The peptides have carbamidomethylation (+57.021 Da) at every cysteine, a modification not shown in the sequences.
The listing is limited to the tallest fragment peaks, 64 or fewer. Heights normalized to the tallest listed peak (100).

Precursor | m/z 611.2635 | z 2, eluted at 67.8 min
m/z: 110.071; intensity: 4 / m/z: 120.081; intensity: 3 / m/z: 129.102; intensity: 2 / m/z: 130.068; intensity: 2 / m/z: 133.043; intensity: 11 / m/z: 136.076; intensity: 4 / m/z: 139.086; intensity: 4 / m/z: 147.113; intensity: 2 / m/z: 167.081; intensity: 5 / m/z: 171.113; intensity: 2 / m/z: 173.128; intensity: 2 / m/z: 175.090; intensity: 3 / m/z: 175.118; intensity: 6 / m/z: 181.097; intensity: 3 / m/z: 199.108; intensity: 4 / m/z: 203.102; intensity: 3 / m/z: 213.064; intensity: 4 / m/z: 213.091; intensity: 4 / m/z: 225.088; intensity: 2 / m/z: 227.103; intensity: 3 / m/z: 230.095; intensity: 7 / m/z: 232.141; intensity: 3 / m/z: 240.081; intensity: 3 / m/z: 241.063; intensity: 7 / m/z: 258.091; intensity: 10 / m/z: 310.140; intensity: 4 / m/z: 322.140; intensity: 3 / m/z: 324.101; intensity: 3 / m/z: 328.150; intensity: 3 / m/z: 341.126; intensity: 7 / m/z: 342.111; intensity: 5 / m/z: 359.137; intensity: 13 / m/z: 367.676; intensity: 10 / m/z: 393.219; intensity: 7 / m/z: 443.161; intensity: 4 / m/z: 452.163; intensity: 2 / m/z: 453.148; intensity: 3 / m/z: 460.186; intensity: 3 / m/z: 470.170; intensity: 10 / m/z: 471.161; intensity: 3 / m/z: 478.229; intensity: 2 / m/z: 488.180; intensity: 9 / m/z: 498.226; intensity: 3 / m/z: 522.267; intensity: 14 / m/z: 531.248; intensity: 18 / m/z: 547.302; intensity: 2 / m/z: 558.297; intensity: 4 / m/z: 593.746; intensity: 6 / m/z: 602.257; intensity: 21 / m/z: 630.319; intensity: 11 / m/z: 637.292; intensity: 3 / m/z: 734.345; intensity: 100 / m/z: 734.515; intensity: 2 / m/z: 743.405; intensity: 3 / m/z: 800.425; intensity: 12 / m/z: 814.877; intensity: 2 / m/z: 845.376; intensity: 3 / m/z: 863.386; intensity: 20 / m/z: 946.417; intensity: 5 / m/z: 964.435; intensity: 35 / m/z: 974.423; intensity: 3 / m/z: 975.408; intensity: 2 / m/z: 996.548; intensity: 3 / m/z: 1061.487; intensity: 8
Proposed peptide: CPTEPDEAFR
Match confidence: firm
Theoretical neutral mass: 1220.5132 Da
Precursor error: -0.6 ppm
Share of listed intensity explained: 73%
Backbone bonds with an ion: 8 of 9
Organism: Rattus norvegicus
Measured neutral mass: 1220.512 Da
Peptide ends: one end was not made by the enzyme
Residues the ladder does not order: A8-F9
Identified fragments: 175.118 (y1), 393.219 (y3), 522.267 (y4), 637.292 (y5), 734.345 (y6), 367.676 (y6++), 863.386 (y7), 964.435 (y8), 1061.487 (y9), 531.248 (y9++), 258.091 (b2), 359.137 (b3), 488.180 (b4), 845.376 (y7-H2O), 946.417 (y8-H2O), 240.081 (b2-H2O), 341.126 (b3-H2O), 470.170 (b4-H2O), 133.043 (a1), 230.095 (a2), 460.186 (a4), 602.257 (prec-H2O++), 171.113 (int(PT-CO)), 181.097 (int(PT-H2O)), 199.108 (int(PT)), 227.103 (int(EP)), 310.140 (int(PTE-H2O)), 328.150 (int(PTE)), 120.081 (immonium F)

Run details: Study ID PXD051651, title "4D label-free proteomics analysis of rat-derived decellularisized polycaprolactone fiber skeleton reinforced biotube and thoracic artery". Species: Rattus norvegicus. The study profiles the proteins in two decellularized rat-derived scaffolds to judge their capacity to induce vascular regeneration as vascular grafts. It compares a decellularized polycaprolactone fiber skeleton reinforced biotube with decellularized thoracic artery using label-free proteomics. Sample details: material: decellularized polycaprolactone fiber reinforced biotube. The proteins had been digested by trypsin. MS/MS on Orbitrap Fusion, fragmentation by HCD.